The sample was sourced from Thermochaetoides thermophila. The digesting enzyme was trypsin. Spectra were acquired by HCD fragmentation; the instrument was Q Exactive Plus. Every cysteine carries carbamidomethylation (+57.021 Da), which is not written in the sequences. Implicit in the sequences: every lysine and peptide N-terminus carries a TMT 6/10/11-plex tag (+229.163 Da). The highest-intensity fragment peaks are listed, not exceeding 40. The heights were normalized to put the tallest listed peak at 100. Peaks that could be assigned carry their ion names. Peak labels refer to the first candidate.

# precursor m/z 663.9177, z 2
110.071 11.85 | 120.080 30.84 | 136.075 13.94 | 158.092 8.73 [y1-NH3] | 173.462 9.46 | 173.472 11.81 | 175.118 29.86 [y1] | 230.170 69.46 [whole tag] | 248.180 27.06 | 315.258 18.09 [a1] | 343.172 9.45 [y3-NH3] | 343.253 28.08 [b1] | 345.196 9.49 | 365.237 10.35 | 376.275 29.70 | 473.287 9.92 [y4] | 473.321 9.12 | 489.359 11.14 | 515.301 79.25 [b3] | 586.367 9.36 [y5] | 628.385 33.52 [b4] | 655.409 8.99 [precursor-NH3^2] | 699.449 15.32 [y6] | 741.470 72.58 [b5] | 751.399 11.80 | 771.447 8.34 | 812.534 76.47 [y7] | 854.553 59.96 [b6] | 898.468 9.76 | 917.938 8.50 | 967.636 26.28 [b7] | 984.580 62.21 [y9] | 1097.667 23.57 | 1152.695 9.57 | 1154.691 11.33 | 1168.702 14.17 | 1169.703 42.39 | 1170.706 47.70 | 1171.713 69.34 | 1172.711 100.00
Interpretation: LGDILILQGR
Estimated confidence: near certain
Could also be: none in contention
Modifications: only the fixed ones
Mass error: -1.9 ppm
Explained intensity: 54%
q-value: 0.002
Protein: Putative woronin body protein (CTHT_0014000, G0S1L2)
Protein positions: 392-401
Taxon: Chaetomium thermophilum
Precursor neutral mass: 1325.821 Da